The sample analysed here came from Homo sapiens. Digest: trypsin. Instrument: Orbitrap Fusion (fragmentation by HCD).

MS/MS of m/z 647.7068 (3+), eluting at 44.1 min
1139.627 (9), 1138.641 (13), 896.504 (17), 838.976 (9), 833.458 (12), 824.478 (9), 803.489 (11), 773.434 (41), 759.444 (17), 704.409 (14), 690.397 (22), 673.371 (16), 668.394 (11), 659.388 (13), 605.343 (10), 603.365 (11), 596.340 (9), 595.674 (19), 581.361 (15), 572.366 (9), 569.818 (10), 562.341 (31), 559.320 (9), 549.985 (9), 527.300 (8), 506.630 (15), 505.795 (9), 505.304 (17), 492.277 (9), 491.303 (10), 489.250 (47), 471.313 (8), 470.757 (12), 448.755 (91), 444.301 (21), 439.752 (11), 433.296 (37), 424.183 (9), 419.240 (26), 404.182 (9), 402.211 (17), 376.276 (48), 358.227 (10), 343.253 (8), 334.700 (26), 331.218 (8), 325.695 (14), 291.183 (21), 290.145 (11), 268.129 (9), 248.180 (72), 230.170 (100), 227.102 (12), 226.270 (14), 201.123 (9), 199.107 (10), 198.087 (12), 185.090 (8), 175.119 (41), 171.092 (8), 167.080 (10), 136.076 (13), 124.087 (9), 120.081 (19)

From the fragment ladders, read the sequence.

The precursor at m/z 647.7068 with charge 3+ has a neutral mass of 1940.099 Da.

y fragments, read from the C-terminus, starting with one water and one proton (19.018):
y1 376.276: +357.258 = K(+229.16)
y2 433.296: +57.020 = G
y3 562.341: +129.045 = E
y4 690.397: +128.056 = Q
y5 803.489: +113.092 = L/I
Final y -> MH+: 1137.62 = a stretch of undetermined residues

b-ion series, N-terminus onward, starting at 1.007 (a proton):
b1 331.218: +330.211 = T with the terminal +229.16
b2 444.301: +113.083 = L/I
b3 581.361: +137.060 = H
b4 668.394: +87.033 = S
b6 896.504: +228.110 = a gap (could be D + L/I, or E + V, or M + P, in either order)
b8 1138.641: +242.137 = a gap (could be E + L/I, in either order)

Result: (tmt)-TLHS(228.110 Da)(242.137 Da)LQEGK(tmt), incomplete where a mass is shown. Each L may be isoleucine.

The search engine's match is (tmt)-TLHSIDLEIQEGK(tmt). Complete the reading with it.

ID weighs 228.111, for the gap of 228.110.
LE weighs 242.127, for the gap of 242.137.
Peptide mass: 1940.098 Da (calculated).

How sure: very high
Matched peaks: [(376.276, "y1"), (433.296, "y2"), (562.341, "y3"), (690.397, "y4"), (803.489, "y5"), (331.218, "b1"), (444.301, "b2"), (581.361, "b3"), (291.183, "b3²⁺"), (668.394, "b4"), (334.700, "b4²⁺"), (896.504, "b6"), (448.755, "b6²⁺"), (505.304, "b7²⁺"), (1138.641, "b8"), (569.818, "b8²⁺"), (673.371, "y4-NH3"), (325.695, "b4-H2O²⁺"), (439.752, "b6-H2O²⁺"), (230.170, "tag ion")]